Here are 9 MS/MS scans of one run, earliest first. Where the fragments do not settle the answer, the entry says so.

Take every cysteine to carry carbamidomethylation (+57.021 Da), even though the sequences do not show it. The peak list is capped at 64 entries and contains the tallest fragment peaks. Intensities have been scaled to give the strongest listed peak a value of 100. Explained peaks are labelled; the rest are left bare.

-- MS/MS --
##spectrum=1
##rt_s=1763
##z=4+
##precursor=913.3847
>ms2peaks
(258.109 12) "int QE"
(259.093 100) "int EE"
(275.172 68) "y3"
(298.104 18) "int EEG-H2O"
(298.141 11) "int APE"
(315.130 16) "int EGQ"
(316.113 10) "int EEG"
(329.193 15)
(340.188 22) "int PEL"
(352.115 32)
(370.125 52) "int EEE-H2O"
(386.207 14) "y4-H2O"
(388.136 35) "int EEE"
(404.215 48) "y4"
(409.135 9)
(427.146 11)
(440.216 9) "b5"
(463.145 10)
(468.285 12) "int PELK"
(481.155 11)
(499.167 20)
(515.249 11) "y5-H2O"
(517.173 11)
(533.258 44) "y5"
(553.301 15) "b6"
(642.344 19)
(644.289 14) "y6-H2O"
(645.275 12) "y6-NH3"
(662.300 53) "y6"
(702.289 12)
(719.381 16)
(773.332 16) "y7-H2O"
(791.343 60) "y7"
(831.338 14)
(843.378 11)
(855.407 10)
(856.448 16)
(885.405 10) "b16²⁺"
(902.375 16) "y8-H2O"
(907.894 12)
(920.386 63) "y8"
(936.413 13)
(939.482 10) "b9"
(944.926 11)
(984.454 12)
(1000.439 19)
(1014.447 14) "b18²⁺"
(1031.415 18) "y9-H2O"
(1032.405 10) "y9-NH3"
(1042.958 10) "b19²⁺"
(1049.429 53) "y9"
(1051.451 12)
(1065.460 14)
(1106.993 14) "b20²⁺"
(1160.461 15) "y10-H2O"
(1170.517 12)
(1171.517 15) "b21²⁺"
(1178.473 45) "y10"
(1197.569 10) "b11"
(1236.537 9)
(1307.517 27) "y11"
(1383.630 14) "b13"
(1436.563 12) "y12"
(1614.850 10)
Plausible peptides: {"AAAPELKEEEEGEKEEEEGQEEEEEEEEEGAK via the M+2 peak": "99%"}

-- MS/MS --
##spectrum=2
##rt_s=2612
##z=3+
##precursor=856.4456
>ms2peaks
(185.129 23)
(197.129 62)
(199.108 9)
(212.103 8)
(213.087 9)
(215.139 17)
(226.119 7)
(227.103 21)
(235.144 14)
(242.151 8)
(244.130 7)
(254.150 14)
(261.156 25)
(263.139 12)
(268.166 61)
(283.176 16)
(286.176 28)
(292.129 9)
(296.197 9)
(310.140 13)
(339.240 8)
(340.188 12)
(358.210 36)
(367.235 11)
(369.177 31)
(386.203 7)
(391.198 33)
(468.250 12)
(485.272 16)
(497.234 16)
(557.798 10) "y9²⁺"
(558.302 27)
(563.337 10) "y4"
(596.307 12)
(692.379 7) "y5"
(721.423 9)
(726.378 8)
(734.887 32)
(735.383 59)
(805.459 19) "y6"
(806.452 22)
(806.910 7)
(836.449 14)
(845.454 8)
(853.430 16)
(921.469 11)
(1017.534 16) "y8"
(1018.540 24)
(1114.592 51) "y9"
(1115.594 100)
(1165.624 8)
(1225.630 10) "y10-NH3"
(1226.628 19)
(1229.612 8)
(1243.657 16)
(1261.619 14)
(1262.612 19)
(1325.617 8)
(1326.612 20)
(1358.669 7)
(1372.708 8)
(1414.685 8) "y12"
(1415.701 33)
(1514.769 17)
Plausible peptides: {"VDLP(ox)GMTKVPVGDQPPDIEFQIR": "65%", "VDLPGM(ox)TKVPVGDQPPDIEFQIR": "20%"}

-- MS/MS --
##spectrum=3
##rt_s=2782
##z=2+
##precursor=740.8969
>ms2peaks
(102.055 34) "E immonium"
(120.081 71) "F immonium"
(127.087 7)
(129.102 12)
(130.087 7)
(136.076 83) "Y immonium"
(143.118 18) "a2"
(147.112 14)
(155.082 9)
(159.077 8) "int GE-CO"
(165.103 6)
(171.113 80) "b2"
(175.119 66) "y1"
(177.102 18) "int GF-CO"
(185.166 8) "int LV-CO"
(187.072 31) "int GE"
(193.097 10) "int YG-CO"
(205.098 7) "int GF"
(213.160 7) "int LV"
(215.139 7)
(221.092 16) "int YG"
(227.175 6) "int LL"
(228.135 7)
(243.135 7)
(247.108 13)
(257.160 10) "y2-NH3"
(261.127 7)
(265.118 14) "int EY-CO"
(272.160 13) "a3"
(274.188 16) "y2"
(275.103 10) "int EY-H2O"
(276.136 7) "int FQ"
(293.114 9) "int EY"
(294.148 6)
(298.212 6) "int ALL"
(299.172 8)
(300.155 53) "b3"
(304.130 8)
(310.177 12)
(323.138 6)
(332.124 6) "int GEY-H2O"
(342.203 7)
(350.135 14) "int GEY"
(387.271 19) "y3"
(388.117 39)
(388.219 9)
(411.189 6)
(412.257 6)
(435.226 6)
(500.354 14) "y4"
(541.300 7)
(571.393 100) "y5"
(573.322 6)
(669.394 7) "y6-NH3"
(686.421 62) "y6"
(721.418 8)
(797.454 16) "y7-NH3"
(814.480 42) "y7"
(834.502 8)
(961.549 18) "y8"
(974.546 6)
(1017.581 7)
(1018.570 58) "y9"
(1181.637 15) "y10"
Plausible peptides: {"LGEYGFQN(deam)ALLVR": "90%", "LGEYGFQN(deam)ALIVR": "10%"}

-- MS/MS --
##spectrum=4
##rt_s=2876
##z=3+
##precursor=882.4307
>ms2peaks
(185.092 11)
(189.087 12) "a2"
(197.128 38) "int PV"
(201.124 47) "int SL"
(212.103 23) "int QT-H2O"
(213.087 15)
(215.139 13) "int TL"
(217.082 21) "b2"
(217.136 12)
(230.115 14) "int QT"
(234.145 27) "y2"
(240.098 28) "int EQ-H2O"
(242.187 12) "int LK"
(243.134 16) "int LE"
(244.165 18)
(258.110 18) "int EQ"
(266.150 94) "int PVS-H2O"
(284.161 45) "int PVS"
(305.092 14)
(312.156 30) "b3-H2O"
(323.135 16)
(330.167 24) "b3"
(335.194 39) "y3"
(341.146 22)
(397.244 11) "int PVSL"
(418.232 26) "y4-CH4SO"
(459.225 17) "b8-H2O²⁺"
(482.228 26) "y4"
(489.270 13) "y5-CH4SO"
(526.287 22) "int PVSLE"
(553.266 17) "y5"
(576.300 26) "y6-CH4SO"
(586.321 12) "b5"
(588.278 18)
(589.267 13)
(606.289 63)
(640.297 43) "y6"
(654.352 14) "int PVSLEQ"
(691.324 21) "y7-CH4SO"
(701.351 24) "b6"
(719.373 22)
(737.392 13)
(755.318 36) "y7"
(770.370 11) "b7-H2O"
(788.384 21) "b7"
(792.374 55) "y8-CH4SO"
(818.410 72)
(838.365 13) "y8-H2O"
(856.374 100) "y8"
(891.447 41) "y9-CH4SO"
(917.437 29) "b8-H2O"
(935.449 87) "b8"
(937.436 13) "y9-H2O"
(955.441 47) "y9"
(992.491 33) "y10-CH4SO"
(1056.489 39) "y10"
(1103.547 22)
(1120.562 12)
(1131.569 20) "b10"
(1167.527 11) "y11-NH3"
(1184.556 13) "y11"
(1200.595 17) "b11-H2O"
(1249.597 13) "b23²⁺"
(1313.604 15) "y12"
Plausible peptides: {"DTLKQDSFPVSLEQTVTDSAM(ox)TSK via the M+1 peak": "99%"}

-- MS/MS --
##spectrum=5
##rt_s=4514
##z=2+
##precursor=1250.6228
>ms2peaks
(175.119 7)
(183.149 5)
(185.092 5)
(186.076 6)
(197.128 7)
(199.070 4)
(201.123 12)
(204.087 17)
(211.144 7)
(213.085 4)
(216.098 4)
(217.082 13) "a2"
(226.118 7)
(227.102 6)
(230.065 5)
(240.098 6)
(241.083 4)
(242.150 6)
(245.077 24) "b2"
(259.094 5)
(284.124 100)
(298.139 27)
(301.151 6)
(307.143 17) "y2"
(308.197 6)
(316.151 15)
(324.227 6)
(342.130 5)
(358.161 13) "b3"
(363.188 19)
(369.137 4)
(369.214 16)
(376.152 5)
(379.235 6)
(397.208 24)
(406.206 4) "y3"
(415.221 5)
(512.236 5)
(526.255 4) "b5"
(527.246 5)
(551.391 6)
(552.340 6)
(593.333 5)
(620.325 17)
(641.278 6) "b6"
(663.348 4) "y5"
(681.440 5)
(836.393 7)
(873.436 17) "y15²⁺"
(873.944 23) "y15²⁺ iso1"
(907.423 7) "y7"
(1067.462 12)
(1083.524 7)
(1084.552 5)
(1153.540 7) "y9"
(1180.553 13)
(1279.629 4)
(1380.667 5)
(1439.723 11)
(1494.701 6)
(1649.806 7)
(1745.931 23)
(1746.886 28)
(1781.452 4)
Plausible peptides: {"DELPADLPPLAVDFVEDKEVCK via the M+1 peak": "90%"}

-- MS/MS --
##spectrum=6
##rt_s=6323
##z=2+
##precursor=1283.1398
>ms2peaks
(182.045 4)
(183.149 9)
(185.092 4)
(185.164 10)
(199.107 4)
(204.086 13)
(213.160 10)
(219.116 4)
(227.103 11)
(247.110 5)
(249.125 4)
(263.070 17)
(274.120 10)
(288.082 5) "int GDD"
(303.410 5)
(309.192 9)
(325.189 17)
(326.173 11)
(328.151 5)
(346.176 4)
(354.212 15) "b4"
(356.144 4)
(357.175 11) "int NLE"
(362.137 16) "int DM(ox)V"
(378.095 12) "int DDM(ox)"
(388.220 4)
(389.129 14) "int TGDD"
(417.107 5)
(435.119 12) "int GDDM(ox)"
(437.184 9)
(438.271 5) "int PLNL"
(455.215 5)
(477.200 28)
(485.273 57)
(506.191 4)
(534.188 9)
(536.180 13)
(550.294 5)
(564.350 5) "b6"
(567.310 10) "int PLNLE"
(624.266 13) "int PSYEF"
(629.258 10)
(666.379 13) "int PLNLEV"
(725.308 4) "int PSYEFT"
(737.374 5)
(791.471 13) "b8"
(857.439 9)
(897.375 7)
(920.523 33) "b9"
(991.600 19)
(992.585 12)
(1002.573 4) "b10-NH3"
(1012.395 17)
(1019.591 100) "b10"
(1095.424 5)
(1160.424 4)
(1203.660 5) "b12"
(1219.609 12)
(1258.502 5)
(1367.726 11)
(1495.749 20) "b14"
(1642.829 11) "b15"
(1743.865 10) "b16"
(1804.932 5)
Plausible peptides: {"KGPAPLNLEVPSYEFTGDDM(ox)VIVG via the M+1 peak": "90%"}

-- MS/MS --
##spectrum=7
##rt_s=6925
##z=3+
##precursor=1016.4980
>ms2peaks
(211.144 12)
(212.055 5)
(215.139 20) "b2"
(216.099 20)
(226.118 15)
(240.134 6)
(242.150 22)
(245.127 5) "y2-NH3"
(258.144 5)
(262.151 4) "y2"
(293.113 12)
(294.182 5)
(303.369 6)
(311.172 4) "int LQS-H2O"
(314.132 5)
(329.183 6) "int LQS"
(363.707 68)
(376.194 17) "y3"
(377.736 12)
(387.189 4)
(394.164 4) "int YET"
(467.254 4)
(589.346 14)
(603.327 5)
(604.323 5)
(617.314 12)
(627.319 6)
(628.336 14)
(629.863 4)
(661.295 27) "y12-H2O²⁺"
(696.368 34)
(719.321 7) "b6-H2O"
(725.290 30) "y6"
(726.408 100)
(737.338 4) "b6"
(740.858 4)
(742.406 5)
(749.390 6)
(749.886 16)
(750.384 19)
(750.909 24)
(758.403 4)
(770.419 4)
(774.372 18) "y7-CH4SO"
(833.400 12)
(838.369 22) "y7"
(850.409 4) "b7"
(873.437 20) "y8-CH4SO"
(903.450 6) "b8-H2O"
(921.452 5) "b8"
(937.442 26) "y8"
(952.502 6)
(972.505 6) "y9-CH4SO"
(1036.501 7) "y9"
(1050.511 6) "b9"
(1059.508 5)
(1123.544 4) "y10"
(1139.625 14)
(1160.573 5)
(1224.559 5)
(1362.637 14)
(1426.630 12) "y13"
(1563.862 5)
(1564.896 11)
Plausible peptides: {"TLYETELAELQSQISDTSVVLSM(ox)DNSR via the M+2 peak": "90%"}

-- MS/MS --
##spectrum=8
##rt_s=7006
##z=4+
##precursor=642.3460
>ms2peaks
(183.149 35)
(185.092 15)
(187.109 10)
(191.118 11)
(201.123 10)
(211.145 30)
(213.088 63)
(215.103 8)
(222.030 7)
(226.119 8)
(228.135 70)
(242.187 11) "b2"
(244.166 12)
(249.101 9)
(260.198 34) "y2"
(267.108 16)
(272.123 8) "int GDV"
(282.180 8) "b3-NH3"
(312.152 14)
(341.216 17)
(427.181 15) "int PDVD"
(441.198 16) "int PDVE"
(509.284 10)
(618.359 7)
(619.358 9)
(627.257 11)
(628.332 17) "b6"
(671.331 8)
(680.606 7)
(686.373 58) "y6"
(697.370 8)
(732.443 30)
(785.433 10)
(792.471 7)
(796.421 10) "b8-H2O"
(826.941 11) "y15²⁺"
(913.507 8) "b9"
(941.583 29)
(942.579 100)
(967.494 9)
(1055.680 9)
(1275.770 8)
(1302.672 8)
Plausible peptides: {"LKGDVDVSVPDVEGEIKVPDVDIK via the M+1 peak": "90%"}

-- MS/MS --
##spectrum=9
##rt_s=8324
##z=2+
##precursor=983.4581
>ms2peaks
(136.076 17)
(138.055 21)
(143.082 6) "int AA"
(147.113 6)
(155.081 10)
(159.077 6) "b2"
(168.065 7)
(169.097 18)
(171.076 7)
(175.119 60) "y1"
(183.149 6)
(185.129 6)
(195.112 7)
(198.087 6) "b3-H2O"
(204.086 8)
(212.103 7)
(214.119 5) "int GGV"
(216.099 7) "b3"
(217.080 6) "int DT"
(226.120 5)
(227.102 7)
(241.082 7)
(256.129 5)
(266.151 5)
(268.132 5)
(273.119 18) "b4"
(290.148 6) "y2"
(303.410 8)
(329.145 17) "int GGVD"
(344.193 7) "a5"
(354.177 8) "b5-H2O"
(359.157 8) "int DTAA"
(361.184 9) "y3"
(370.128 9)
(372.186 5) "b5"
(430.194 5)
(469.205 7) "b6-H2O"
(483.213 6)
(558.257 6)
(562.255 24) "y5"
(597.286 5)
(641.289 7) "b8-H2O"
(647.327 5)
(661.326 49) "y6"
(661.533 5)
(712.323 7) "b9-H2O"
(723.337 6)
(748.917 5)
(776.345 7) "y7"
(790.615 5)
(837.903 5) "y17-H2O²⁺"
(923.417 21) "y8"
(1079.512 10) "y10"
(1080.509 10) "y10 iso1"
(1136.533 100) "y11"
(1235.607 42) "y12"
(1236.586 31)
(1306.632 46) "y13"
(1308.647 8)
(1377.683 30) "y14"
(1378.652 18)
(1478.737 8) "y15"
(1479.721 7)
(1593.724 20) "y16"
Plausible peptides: {"GTGGVDTAAVGGVFDVSNADR via the M+1 peak": "90%"}

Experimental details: The sample derives from Felis catus. Resource study building a PeptideAtlas of the domestic cat proteome from immortalized feline cell lines, several tissues and serum using DDA proteomics. Tissues come from a single healthy cat, acquired as technical replicate runs; the aim is identification coverage, not comparison between groups. Tissue homogenized in 8 M urea, reduced (TCEP), alkylated (iodoacetamide), trypsin digested, C18 cleaned; nanoLC DDA on Q Exactive HF, mostly 4 h gradients, three replicate runs per tissue. Sample details: material: brain tissue; health: healthy. Digestion of the proteins employed trypsin. Instrument: Q Exactive HF; fragmentation: HCD.